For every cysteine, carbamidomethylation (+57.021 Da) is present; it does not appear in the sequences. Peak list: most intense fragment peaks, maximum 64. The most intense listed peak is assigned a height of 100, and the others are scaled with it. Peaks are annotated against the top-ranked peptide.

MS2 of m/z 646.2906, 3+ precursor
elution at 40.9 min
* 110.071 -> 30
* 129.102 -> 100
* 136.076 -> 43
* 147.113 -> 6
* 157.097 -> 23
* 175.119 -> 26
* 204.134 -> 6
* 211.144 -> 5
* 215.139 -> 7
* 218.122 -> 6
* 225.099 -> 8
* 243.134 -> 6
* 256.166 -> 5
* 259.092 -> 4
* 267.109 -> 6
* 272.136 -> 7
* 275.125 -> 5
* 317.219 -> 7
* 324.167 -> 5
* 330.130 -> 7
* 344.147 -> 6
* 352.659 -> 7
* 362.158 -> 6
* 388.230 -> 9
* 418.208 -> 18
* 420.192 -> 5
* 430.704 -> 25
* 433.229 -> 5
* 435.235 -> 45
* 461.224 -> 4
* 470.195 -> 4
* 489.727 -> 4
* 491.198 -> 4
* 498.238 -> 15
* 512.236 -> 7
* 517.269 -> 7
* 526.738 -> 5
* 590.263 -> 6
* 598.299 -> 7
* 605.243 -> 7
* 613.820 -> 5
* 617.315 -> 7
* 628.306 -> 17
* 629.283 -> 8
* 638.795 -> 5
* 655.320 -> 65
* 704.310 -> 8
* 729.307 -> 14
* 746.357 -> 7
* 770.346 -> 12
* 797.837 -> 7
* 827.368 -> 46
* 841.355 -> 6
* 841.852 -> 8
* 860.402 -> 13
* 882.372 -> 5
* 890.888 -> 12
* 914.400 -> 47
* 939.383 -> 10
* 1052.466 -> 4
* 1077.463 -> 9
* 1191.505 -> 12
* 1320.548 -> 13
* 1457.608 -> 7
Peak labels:
129.102,a_2
655.320,y_5
914.400,y_8
827.368,y_7
435.235,y_3
136.076,Imm-Y
110.071,Imm-H
175.119,y_1
430.704,b_8++
157.097,b_2
418.208,y_3-NH3
729.307,y_12++
860.402,b_8
1320.548,y_11
770.346,y_6
1191.505,y_10
890.888,y_15++
1077.463,y_9
225.099,internal SH
841.852,y_14++ isotope
512.236,b_9++
797.837,y_13++
1457.608,y_12
746.357,b_7
598.299,y_4
617.315,b_6
841.355,y_14++
344.147,internal SHH-H2O
218.122,y_3++
267.109,internal HE
362.158,internal SHH
324.167,internal VSH
256.166,b_3
882.372,y_15-NH3++
275.125,internal HH
491.198,internal SHHE
461.224,internal VSHH
Match: GVVSHHENYSGDGYPYR
How sure: secure, 99%
Modified residues: none
Calculated monoisotopic mass: 1935.8500 Da
Intensity explained: 78%
Neutral mass: 1935.850 Da

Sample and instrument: Enzyme: trypsin. Instrument: Orbitrap Exploris 480 (fragmentation by HCD).